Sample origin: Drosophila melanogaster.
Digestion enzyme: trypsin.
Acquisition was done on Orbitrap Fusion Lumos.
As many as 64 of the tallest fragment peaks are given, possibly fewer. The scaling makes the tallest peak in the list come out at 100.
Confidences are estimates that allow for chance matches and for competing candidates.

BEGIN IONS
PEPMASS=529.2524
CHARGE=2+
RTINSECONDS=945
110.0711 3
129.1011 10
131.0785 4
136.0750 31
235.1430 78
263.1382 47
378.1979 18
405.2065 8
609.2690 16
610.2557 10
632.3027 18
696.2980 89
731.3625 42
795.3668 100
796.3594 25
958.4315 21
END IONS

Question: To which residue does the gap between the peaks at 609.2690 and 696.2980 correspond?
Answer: The distance between the peaks is 87.0290, which fits the residue mass of serine (S), 87.0320.

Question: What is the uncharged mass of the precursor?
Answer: Neutral mass: 1056.490 Da; formula: (m/z − 1.00728) × 2.

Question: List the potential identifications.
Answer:
  VYVSGM(+15.99)SGNK: 99%

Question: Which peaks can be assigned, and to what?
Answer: 405.2065 y4, 609.2690 y6, 696.2980 y7, 795.3668 y8, 958.4315 y9, 263.1382 b2, 129.1011 y1-H2O, 632.3027 y7-CH4SO, 235.1430 a2, 136.0750 imm. Y

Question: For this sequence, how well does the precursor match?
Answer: -0.7 ppm, based on a calculated m/z of 529.2528.